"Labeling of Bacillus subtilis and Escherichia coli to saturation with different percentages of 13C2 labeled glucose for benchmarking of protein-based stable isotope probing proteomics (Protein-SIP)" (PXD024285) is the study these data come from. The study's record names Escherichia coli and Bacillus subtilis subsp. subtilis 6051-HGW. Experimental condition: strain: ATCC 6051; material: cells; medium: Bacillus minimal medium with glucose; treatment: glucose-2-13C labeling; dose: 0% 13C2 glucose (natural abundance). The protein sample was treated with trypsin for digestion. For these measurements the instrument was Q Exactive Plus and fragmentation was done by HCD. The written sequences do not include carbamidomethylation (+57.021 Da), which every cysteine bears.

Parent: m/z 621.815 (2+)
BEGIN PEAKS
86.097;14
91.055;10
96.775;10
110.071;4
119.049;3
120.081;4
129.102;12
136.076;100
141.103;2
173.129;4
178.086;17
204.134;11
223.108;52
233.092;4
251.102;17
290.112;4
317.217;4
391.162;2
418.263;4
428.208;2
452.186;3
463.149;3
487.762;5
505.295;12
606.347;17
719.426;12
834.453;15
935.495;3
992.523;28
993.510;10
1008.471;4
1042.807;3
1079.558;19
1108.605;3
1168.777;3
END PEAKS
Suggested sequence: YSGTDLTSTLGK [99%]
PTMs: none
Chemical formula: C53H87N13O21
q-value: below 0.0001
Taxon: Bacillus subtilis
Measured neutral mass: 1241.615 Da
Residues whose order the peaks leave open: G11-K12
Interpreted peaks:
BEGIN PEAKS
86.097;14 immonium L/I
91.055;10 ?
96.775;10 ?
110.071;4 ?
119.049;3 ?
120.081;4 ?
129.102;12 y1-H2O
136.076;100 immonium Y
141.103;2 ?
173.129;4 ?
178.086;17 ?
204.134;11 y2
223.108;52 a2
233.092;4 b2-H2O
251.102;17 b2
290.112;4 b3-H2O
317.217;4 y3
391.162;2 b4-H2O
418.263;4 y4
428.208;2 ?
452.186;3 ?
463.149;3 ?
487.762;5 y10-H2O^2
505.295;12 y5
606.347;17 y6
719.426;12 y7
834.453;15 y8
935.495;3 y9
992.523;28 y10
993.510;10 ?
1008.471;4 ?
1042.807;3 ?
1079.558;19 y11
1108.605;3 ?
1168.777;3 ?
END PEAKS